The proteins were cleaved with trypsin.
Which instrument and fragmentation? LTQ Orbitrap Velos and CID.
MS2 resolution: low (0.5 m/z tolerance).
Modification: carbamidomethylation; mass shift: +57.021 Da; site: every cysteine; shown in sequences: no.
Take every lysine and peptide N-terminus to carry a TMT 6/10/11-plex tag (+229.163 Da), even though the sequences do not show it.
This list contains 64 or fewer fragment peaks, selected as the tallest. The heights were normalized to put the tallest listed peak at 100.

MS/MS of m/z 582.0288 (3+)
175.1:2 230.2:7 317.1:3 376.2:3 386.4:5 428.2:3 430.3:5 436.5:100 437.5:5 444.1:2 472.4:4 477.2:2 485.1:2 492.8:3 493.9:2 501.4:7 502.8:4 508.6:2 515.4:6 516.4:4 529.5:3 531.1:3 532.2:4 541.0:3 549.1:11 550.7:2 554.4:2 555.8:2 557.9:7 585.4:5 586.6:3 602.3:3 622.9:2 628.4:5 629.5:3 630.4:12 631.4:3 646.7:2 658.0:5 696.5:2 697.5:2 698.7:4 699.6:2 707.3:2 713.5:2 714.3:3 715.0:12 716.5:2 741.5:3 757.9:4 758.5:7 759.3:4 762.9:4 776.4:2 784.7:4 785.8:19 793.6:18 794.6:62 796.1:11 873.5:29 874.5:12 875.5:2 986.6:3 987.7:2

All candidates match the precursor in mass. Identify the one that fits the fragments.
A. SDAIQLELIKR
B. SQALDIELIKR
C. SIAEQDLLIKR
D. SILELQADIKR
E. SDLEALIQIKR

Option C.

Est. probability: 99%
Peak annotations: y1 (175.1), b2 (430.3), y5++ (436.5), b3 (501.4), y2-NH3 (515.4), y7-H2O++ (549.1), y7++ (557.9), y3-NH3 (628.4), b4 (630.4), b4 iso1 (631.4), y9++ (658.0), b10++ (785.8), b6 (873.5), b6 iso1 (874.5)